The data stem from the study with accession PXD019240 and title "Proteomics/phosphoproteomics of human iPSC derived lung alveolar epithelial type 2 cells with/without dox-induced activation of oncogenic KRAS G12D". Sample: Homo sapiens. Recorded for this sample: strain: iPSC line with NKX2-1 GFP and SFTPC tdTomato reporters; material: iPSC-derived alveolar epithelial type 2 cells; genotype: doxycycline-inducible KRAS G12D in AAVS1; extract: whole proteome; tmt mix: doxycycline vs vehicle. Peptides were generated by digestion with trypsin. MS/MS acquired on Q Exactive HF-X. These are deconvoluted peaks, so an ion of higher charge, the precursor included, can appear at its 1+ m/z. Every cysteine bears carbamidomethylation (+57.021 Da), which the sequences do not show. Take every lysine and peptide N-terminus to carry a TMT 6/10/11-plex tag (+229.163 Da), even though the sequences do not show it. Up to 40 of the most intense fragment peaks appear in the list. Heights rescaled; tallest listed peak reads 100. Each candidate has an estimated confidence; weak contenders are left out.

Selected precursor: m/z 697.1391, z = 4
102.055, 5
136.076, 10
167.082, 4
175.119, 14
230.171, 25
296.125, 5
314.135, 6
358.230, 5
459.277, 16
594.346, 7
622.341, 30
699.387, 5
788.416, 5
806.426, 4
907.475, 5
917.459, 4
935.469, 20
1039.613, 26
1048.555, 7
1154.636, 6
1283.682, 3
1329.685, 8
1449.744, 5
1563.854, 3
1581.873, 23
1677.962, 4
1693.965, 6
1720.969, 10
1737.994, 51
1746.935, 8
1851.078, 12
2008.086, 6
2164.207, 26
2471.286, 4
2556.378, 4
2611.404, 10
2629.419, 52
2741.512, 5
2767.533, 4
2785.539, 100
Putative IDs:
- GATYPSEIPKEDSTTFAKR | almost certain
PTMs: only the fixed ones
Molecular formula: C116[13C]12H204N27[15N]3O38
Calculated monoisotopic mass: 2784.5266 Da
Error: +0.2 ppm
Bond coverage: 10 of 18
Taxon: Homo sapiens
Observed mass: 2784.527 Da
Order not fixed by the main ion series: G1-A2, P5-S6, P9-K10, S13-K18
Annotation:
- prec+, 2785.539
- y11+, 1737.994
- b4+, 622.341
- y7+, 1039.613
- y15+, 2164.207
- tag ion, 230.171
- b7+, 935.469
- b3+, 459.277
- y1+, 175.119
- y12+, 1851.078
- Imm-Y, 136.076
- y11-NH3+, 1720.969
- b12+, 1746.935
- a4+, 594.346
- b8+, 1048.555
- int PSE, 314.135
- y8+, 1154.636
- b6-H2O+, 788.416
- int PSE-H2O, 296.125
- b2+, 358.230
- Imm-E, 102.055
- int PKED, 699.387
- a7+, 907.475
- b6+, 806.426
- b7-H2O+, 917.459
- y9+, 1283.682